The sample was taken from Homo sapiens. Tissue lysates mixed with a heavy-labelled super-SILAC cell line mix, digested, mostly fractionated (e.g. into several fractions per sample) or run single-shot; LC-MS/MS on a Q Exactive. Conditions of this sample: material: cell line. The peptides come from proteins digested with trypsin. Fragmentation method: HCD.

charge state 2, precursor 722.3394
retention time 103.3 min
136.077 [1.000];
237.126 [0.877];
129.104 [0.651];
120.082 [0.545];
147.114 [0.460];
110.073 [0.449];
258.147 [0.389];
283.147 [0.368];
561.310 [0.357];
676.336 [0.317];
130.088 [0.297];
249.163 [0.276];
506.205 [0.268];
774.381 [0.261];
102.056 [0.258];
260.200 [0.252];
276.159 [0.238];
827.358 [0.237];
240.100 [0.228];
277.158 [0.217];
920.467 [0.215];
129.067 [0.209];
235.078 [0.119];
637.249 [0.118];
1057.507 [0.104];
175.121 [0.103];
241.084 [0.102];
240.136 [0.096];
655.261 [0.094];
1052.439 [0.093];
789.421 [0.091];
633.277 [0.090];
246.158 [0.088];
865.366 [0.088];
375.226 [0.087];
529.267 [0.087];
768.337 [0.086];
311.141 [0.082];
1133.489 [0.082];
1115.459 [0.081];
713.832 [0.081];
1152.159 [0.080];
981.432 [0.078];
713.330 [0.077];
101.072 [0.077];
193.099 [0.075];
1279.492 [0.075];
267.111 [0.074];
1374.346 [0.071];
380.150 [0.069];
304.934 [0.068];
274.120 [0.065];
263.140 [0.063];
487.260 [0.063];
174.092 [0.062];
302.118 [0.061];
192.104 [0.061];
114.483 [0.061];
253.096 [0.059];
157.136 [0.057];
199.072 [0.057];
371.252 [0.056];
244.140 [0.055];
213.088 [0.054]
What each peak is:
y1: 147.11
y2: 276.16
y3: 375.23
y4: 561.31
y5: 676.34
y6: 789.42
y7: 920.47
y8: 1057.51
y8²⁺: 529.27
b5: 655.26
b6: 768.34
y1-H2O: 129.10
y1-NH3: 130.09
y2-H2O: 258.15
b2-H2O: 240.10
b2-NH3: 241.08
b4-H2O: 506.21
b5-H2O: 637.25
b7-H2O: 865.37
b8-NH3: 1052.44
a1: 102.06
precursor-H2O²⁺: 713.33
precursor-NH3²⁺: 713.83
Q immonium: 101.07
H immonium: 110.07
Candidates, best first:
#1 EQEHMIN(+0.98)WVEK: 99%
Modified residues: deamidation on N7 | Elemental formula: C63H94N16O21S | Precursor error: +9.9 ppm | Taxon: Homo sapiens | Stretches of unproven order: E1-E3